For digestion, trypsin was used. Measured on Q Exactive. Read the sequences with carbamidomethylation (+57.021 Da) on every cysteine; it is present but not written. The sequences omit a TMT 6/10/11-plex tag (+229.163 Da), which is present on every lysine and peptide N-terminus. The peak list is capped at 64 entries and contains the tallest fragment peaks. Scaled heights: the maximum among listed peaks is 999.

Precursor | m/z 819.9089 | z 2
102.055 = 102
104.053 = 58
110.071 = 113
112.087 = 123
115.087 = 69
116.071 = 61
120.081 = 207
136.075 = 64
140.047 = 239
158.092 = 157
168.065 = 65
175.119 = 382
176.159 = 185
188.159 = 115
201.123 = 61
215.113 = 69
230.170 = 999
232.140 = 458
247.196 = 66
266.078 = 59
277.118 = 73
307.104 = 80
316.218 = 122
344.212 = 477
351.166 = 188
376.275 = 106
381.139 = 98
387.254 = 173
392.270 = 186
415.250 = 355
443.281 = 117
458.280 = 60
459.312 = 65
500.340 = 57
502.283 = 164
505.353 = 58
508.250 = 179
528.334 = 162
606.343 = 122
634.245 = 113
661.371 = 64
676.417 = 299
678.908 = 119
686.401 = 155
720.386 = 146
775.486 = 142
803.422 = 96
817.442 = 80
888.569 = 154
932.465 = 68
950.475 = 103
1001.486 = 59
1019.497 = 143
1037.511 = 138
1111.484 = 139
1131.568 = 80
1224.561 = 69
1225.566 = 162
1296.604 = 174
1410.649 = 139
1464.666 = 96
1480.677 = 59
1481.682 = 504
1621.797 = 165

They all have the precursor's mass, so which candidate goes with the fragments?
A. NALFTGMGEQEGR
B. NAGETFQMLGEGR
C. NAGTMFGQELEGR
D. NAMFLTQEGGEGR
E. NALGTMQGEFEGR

Option E, NALGTMQGEFEGR. Looking at matched b and y ions, we get 7 for A, 5 for B, 5 for C, 5 for D and 11 for E.

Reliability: 0.99
Annotation: y1 (175.119), y2 (232.140), y4 (508.250), y10 (1111.484), y11 (1224.561), b1 (344.212), b2 (415.250), b3 (528.334), b5 (686.401), b6 (817.442), b9 (1131.568), y1-NH3 (158.092), y2-NH3 (215.113), a1 (316.218), a2 (387.254), a3 (500.340), imm. E (102.055), imm. M (104.053), imm. R-NH3 (112.087), imm. F (120.081), whole tag (230.170)